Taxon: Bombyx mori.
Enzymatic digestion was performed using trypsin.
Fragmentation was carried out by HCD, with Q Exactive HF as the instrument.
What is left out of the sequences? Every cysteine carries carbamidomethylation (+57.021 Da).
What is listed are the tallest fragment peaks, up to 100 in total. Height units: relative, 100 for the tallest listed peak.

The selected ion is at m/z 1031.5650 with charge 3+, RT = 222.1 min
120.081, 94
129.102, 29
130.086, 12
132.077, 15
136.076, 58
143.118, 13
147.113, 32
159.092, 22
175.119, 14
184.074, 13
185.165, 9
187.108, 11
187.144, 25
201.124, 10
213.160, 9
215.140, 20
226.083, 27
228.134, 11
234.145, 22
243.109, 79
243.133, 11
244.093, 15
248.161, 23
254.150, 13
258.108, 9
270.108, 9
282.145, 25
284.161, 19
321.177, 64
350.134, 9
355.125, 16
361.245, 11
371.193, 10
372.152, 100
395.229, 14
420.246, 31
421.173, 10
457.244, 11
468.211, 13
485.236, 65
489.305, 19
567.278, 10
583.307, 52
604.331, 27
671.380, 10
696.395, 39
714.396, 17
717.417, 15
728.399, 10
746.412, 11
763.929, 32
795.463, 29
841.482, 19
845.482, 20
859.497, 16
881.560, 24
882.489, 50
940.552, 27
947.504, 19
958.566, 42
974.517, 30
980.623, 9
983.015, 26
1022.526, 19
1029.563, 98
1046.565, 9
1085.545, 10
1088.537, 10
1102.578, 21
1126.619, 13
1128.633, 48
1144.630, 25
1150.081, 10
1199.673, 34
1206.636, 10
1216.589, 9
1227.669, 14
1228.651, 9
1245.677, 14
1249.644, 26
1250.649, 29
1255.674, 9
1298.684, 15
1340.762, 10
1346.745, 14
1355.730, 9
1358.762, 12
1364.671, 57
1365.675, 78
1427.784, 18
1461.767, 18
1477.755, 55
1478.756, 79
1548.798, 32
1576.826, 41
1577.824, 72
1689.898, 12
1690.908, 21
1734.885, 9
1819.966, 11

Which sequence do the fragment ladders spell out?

Precursor m/z = 1031.5650, charge = 3+, neutral mass = 3091.673 Da.

y ions read from the C-terminal end; the starting point is water plus a proton (19.018):
y1 147.113: +128.095 = K
y2 234.145: +87.032 = S
y3 321.177: +87.032 = S
y4 420.246: +99.069 = V
y5 583.307: +163.061 = Y
y6 696.395: +113.088 = L/I
y7 795.463: +99.068 = V
y8 882.489: +87.026 = S
y9 1029.563: +147.074 = F
y10 1128.633: +99.070 = V
y11 1199.673: +71.040 = A
y12 1346.745: +147.072 = F
y13 1461.767: +115.022 = D
y14 1548.798: +87.031 = S
y? 1734.885: +186.087 = a gap consistent with W, or S + V
From the last y ion to the intact peptide (MH+): 1357.80 = residues not identified by this step

In the b series, reading runs from the N-terminus and begins at a proton (1.007):
b2 215.140: +214.133 = a gap consistent with L/I + T
b? 746.412: +531.272 = residues not identified by this step
b? 859.497: +113.085 = L/I
b? 958.566: +99.069 = V
b? 1144.630: +186.064 = a gap consistent with W, or A + D, or E + G
b? 1245.677: +101.047 = T
b? 1358.762: +113.085 = L/I

Partial sequence: [214.133][531.272]LV[186.064]TL[186.087]SDFAVFSVLYVSSK. Mass does not tell L from I, so L stands for either.

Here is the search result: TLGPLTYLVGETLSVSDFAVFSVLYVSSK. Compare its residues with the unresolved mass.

214.133 Da is TL, whose residues add up to 214.132.
531.272 Da is GPLTY, whose residues add up to 531.269.
186.064 Da is GE, whose residues add up to 186.064.
186.087 Da is SV, whose residues add up to 186.100.
Peptide mass: 3091.637 Da (calculated).

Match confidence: almost certain, 99%
Fragment matches: [(147.11, "y1"), (234.15, "y2"), (321.18, "y3"), (420.25, "y4"), (583.31, "y5"), (696.40, "y6"), (795.46, "y7"), (882.49, "y8"), (1029.56, "y9"), (1128.63, "y10"), (1199.67, "y11"), (1346.75, "y12"), (1461.77, "y13"), (1548.80, "y14"), (1734.89, "y16"), (215.14, "b2"), (746.41, "b7"), (859.50, "b8"), (958.57, "b9"), (1144.63, "b11"), (1245.68, "b12"), (1358.76, "b13"), (129.10, "y1-H2O"), (130.09, "y1-NH3"), (254.15, "b3-H2O"), (728.40, "b7-H2O"), (841.48, "b8-H2O"), (940.55, "b9-H2O"), (1126.62, "b11-H2O"), (1227.67, "b12-H2O"), (1340.76, "b13-H2O"), (1427.78, "b14-H2O"), (187.14, "a2"), (185.17, "internal LV-CO"), (187.11, "internal SV"), (201.12, "internal LS"), (213.16, "internal LV"), (350.13, "internal SDF"), (421.17, "internal SDFA"), (120.08, "F immonium"), (136.08, "Y immonium")]
Probable second peptide in the scan: NQEIVIDFQEQIDQLTK, 2+, precursor 1031.04. Ions: b2 243.11, y2 248.16, y3 361.25, b3 372.15, b4 485.24, y4 489.31, y5 604.33, y6 717.42, y8 974.52, y9 1102.58, b10 1216.59, y10 1249.64, y11 1364.67, y12 1477.76, y13 1576.83